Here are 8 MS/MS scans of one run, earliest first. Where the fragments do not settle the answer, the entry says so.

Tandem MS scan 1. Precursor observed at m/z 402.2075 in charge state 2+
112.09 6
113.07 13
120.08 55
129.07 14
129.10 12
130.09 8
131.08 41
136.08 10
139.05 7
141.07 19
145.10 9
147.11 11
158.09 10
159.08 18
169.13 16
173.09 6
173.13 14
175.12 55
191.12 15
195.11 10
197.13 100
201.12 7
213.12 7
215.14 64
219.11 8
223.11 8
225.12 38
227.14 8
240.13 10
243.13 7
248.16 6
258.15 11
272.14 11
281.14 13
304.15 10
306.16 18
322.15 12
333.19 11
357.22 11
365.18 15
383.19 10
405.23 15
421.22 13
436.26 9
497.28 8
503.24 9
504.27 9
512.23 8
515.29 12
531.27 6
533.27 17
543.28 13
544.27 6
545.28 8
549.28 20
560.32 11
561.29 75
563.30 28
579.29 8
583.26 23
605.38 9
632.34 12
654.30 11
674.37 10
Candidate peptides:
* ELGT(-h2o)VM(ox)R (confidence 0.90)
Precursor mass error: -0.3 ppm; Bonds covered: 6 of 6; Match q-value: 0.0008
Matched peaks: 112.09 is immonium R-NH3 | 158.09 is y1-NH3 | 175.12 is y1 | 215.14 is a2 | 225.12 is b2-H2O | 240.13 is internal GT(-h2o)V | 243.13 is b2 | 258.15 is y2-CH4SO | 272.14 is y5-H2O++ | 281.14 is y5++ | 322.15 is y2 | 357.22 is y3-CH4SO | 365.18 is b4-H2O | 383.19 is b4 | 421.22 is y3 | 497.28 is y5-CH4SO | 504.27 is y4 | 543.28 is y5-H2O | 561.29 is y5 | 674.37 is y6

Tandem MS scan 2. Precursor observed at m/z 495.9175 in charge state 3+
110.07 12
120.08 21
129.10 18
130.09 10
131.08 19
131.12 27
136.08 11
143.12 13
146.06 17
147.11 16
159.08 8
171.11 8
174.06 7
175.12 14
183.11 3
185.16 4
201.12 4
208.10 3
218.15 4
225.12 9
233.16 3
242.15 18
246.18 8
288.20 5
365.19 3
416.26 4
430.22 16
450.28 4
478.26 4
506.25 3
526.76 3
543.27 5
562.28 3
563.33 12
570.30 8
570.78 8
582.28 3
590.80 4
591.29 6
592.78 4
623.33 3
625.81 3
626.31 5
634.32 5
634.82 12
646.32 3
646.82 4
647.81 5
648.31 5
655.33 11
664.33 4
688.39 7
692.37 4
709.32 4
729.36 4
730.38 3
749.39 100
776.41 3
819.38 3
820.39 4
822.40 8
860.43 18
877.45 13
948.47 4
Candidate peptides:
* SALEHSVQCAVDVK (confidence 0.85)
* something unlisted (confidence 0.15)
Precursor mass error: +0.9 ppm; Bonds covered: 6 of 13; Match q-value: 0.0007; Protein: Catalase (Cat, P24270)
Matched peaks: 110.07 is immonium H | 129.10 is y1-H2O | 130.09 is y1-NH3 | 131.08 is a2 | 147.11 is y1 | 159.08 is b2 | 246.18 is y2 | 543.27 is y10++ | 634.32 is y6 | 655.33 is y12-H2O++ | 664.33 is y12++ | 948.47 is y9

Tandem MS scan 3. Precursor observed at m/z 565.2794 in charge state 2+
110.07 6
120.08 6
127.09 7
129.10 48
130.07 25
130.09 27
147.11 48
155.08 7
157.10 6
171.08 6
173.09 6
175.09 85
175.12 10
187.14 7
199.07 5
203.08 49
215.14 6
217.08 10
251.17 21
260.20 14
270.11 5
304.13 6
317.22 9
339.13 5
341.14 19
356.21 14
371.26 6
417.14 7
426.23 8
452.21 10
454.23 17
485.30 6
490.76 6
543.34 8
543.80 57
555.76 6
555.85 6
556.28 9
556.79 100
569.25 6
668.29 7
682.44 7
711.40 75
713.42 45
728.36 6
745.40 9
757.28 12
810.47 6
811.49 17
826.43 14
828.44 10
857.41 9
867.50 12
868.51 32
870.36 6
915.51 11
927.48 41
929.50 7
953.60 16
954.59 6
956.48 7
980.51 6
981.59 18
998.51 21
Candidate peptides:
* MAT(-h2o)DP(ox)ENIIK (confidence 0.85)
* M(ox)AT(-h2o)DPENIIK (confidence 0.05)
Same sequence; the site is what is uncertain.
Precursor mass error: -3.8 ppm; Bonds covered: 5 of 9
Matched peaks (first sequence): 129.10 is y1-H2O | 130.09 is y1-NH3 | 147.11 is y1 | 175.09 is a2 | 203.08 is b2 | 260.20 is y2 | 270.11 is internal AT(-h2o)D | 356.21 is y6-H2O++ | 490.76 is y9-H2O++ | 556.28 is precursor-H2O++ | 711.40 is y6-H2O | 757.28 is b7 | 826.43 is y7-H2O | 870.36 is b8 | 927.48 is y8 | 980.51 is y9-H2O | 998.51 is y9

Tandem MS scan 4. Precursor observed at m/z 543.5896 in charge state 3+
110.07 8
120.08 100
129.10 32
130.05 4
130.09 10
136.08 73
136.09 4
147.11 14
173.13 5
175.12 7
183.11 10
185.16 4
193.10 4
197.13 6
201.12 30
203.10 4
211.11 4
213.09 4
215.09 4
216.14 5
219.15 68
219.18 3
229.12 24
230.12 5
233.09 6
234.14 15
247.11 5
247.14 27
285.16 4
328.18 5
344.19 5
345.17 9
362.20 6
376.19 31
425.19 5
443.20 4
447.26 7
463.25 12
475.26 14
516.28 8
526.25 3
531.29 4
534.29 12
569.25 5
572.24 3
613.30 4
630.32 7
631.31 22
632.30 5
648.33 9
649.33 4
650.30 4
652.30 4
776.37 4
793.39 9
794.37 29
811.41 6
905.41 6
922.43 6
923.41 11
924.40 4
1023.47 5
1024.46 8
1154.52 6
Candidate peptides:
* FVEVMTE(-h2o)YNATQSK (confidence 0.70)
* FVEVMT(-h2o)EYNATQSK (confidence 0.15)
* something unlisted (confidence 0.15)
Same sequence; the site is what is uncertain.
Protein: Syntaxin-1B (STX1B, P61266)
Matched peaks (first sequence): 120.08 is immonium F | 129.10 is y1-H2O | 130.09 is y1-NH3 | 136.08 is immonium Y | 147.11 is y1 | 201.12 is internal VE-CO | 211.11 is internal VE-H2O | 213.09 is internal TE(-h2o) | 215.09 is internal MT-H2O | 216.14 is y2-H2O | 219.15 is a2 | 229.12 is internal VE | 230.12 is internal TQ | 233.09 is internal MT | 234.14 is y2 | 247.14 is b2 | 328.18 is internal VEV | 344.19 is y3-H2O | 345.17 is y3-NH3 | 362.20 is y3 | 376.19 is b3 | 443.20 is internal VMTE(-h2o) | 447.26 is a4 | 463.25 is y4 | 475.26 is b4 | 516.28 is y5-H2O | 534.29 is y5 | 569.25 is y10-NH3++ | 630.32 is y6-H2O | 631.31 is y6-NH3 | 648.33 is y6 | 793.39 is y7-H2O | 794.37 is y7-NH3 | 811.41 is y7 | 905.41 is y8-NH3 | 922.43 is y8 | 1023.47 is y9 | 1154.52 is y10

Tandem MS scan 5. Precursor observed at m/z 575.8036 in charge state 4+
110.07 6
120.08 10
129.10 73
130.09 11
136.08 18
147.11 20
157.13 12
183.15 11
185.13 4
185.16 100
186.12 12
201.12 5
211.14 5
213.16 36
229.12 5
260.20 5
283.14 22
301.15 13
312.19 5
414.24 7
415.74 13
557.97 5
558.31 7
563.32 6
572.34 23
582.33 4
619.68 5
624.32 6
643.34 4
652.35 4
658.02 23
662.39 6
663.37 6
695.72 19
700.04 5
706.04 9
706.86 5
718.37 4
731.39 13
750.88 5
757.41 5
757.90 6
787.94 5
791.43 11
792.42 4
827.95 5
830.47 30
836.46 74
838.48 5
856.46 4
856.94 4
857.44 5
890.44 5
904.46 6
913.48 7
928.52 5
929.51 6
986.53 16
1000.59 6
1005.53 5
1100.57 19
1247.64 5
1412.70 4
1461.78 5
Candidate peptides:
* KIGTYVEVDMYGLPTDTIRK via the M+1 peak (confidence 0.90)
Bonds covered: 8 of 19; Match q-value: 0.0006
Matched peaks: 129.10 is y1-H2O | 130.09 is y1-NH3 | 136.08 is immonium Y | 147.11 is y1 | 415.74 is y7++ | 563.32 is b5 | 582.33 is y10++ | 662.39 is b6 | 718.37 is b19+++ | 791.43 is b7 | 830.47 is y7 | 1000.59 is y9 | 1005.53 is b9

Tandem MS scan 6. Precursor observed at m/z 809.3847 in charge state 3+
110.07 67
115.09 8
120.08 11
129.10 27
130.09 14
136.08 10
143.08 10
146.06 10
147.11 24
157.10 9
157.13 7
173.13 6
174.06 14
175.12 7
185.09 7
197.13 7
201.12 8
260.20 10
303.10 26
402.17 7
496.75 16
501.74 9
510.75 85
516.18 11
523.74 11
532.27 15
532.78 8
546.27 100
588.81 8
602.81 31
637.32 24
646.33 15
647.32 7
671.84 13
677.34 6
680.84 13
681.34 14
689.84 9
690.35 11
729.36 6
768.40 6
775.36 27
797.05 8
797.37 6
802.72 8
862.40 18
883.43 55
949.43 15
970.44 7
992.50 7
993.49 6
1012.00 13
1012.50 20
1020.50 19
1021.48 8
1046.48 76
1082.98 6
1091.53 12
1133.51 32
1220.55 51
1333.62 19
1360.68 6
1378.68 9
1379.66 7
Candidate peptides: no reliable match

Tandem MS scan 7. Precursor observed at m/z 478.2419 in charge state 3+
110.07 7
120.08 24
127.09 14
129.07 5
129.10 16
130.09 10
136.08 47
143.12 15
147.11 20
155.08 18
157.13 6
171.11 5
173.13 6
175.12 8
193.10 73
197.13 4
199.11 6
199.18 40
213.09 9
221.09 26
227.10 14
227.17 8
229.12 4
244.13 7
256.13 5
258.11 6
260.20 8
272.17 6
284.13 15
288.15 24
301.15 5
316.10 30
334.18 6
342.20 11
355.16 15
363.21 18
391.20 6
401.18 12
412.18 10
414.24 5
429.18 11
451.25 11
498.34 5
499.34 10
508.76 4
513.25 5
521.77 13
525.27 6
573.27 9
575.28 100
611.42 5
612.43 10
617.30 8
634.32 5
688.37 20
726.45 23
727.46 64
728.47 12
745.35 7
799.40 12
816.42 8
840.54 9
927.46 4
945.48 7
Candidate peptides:
* GYLGPEQLPDCLK (confidence 0.99)
Precursor mass error: -2.0 ppm; Bonds covered: 10 of 12; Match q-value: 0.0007
Matched peaks: 127.09 is internal GP-CO | 129.10 is y1-H2O | 130.09 is y1-NH3 | 136.08 is immonium Y | 143.12 is internal LG-CO | 147.11 is y1 | 155.08 is internal GP | 171.11 is internal LG | 193.10 is a2 | 199.11 is internal PE-CO | 213.09 is internal PD | 221.09 is b2 | 227.10 is internal PE | 258.11 is internal EQ | 260.20 is y2 | 284.13 is internal GPE | 288.15 is y5++ | 316.10 is internal PDC | 334.18 is b3 | 355.16 is internal PEQ | 363.21 is y3 | 391.20 is b4 | 412.18 is internal GPEQ | 429.18 is internal LPDC | 513.25 is y9-NH3++ | 521.77 is y9++ | 575.28 is y5 | 617.30 is b6 | 688.37 is y6 | 745.35 is b7 | 799.40 is y7-NH3 | 816.42 is y7 | 927.46 is y8-H2O | 945.48 is y8

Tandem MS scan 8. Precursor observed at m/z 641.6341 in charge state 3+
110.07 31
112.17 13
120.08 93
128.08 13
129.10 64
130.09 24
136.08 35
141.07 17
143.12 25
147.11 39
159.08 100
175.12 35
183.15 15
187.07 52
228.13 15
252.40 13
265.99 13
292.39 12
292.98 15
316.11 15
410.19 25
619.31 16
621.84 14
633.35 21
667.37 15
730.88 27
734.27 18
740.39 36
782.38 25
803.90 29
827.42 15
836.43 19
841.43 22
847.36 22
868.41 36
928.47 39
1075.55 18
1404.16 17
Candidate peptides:
* DAEM(ox)DRIFSTTESYLK via the M+1 peak (confidence 0.99)
Bonds covered: 8 of 15; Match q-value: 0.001; Protein: Nuclear cap-binding protein subunit 1 (Ncbp1, Q3UYV9)
Matched peaks: 120.08 is immonium F | 129.10 is y1-H2O | 130.09 is y1-NH3 | 136.08 is immonium Y | 147.11 is y1 | 159.08 is a2 | 187.07 is b2 | 316.11 is b3 | 734.27 is b6 | 740.39 is y6 | 803.90 is y13++ | 841.43 is y7 | 847.36 is b7 | 868.41 is y14++ | 928.47 is y8 | 1075.55 is y9

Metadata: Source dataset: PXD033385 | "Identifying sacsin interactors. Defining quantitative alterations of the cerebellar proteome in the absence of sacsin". Species in the dataset: Homo sapiens and Mus musculus. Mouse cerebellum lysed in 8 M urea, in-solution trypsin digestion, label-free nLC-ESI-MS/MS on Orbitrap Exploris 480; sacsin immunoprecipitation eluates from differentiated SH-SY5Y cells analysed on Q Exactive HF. Protease for the digest: trypsin. Dissociation method: HCD.